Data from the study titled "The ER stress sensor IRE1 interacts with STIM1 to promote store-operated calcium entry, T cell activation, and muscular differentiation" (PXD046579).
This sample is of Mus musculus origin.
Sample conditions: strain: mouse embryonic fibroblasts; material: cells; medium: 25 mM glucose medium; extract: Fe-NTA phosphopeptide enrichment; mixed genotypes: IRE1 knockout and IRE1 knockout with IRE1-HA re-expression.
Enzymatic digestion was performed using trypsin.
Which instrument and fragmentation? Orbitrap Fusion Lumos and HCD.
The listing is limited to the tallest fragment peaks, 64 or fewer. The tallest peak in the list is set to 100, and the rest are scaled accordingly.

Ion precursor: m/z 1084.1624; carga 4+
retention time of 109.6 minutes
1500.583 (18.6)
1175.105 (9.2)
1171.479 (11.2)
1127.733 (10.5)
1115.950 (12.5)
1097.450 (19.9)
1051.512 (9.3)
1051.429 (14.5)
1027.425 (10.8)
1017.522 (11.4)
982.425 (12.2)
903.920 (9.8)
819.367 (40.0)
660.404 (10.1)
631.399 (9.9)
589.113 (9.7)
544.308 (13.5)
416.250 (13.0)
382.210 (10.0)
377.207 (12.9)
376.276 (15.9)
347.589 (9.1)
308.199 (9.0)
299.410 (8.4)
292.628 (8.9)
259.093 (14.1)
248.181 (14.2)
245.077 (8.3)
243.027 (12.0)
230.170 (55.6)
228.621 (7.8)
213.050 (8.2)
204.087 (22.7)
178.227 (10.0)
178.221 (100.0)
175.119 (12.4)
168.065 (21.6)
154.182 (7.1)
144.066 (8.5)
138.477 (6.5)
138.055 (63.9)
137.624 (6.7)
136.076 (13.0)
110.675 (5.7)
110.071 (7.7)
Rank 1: [TMT6plex]-WQC[Carbamidomethyl]DYDNDC[Carbamidomethyl]GDNSDEESC[Carbamidomethyl]TPRPC[Carbamidomethyl]SESEFSC[Carbamidomethyl]ANGR
Conf.: 90%
Calculated mass: 4332.6259 Da
Cleavages seen: 10 of 33
Identified fragments: {"175.119": "y1", "1027.425": "y9", "1500.583": "y13", "1051.429": "y18^2+", "1115.950": "y19^2+", "416.250": "b1", "544.308": "b2", "819.367": "b4", "982.425": "b5", "1097.450": "b6", "136.076": "imm. Y", "230.170": "whole tag"}